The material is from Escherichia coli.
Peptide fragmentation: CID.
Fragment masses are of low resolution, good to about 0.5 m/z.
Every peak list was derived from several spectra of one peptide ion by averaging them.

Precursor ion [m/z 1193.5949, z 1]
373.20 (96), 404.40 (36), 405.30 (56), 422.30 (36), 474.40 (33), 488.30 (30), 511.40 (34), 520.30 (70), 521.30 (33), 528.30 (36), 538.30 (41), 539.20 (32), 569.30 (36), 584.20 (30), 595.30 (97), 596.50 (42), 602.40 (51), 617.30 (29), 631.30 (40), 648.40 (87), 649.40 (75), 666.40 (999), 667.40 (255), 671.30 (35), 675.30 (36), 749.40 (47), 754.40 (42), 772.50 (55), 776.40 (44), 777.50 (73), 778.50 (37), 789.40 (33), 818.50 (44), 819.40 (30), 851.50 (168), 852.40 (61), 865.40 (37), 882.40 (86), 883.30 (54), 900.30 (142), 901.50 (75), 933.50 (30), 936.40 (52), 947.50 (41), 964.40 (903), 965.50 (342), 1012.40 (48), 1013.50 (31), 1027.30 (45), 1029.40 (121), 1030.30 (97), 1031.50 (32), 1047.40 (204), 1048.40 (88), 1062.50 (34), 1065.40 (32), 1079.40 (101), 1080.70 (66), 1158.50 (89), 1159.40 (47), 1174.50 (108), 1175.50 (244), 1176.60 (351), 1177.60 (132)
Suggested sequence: GGDLGQPFQFK - 0.99
Modifications: none
Formula: C55H80N14O16
From protein: Nucleotide-binding protein YajQ (yajQ, P0A8E7)
Residues: 149-159
Residues whose order the peaks leave open: G5-Q6, P7-Q9
Peak annotations: y5 666.40, y8 964.40, y8 13C 965.50, y5 13C 667.40, p-18 1175.50, b10 1047.40, y7 851.50, b9 900.30, b10-18 1029.40, y9 1079.40, b10-18 13C 1030.30, b10 13C 1048.40, b9-18 882.40, y7 13C 852.40, b9-18 13C 883.30